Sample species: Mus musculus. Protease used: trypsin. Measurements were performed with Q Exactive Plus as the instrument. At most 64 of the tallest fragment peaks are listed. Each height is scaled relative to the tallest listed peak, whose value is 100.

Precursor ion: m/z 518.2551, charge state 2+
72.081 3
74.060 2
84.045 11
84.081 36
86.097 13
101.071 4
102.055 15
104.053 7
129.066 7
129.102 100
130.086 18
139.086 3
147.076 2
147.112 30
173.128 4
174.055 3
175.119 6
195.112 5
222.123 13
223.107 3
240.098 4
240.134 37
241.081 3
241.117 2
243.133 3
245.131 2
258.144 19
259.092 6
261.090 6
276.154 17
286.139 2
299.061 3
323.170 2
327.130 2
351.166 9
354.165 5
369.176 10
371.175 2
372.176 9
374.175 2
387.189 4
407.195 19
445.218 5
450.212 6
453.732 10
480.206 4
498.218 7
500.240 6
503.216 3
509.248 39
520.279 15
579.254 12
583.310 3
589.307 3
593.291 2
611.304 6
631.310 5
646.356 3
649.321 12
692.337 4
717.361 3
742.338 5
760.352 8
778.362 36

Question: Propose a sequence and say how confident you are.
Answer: EKEELMEK (firm)

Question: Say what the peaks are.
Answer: [(84.045, "imm E-H2O"), (84.081, "imm K-NH3"), (86.097, "imm L/I"), (102.055, "a1"), (104.053, "imm M"), (129.102, "y1-H2O"), (130.086, "y1-NH3"), (147.112, "y1"), (240.134, "b2-H2O"), (241.081, "internal EE-H2O"), (241.117, "b2-NH3"), (243.133, "internal EL"), (245.131, "internal LM"), (258.144, "b2"), (259.092, "internal EE"), (261.090, "internal ME"), (276.154, "y2"), (354.165, "internal EEL-H2O"), (369.176, "b3-H2O"), (372.176, "internal EEL"), (374.175, "internal ELM"), (387.189, "b3"), (407.195, "y3"), (445.218, "y7-NH3²⁺"), (453.732, "y7²⁺"), (498.218, "b4-H2O"), (503.216, "internal EELM"), (509.248, "p-H2O²⁺"), (520.279, "y4"), (611.304, "b5-H2O"), (631.310, "y5-H2O"), (649.321, "y5"), (742.338, "b6-H2O"), (760.352, "b6"), (778.362, "y6")]

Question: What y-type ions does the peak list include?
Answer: y1, y2, y3, y4, y5, y6 and y7.

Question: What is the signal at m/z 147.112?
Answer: The identity of the m/z 147.112 peak is y1: the last residue (K), charge 1+.

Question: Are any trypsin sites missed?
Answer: 1: after K2.

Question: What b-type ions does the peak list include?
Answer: b2, b3 and b6.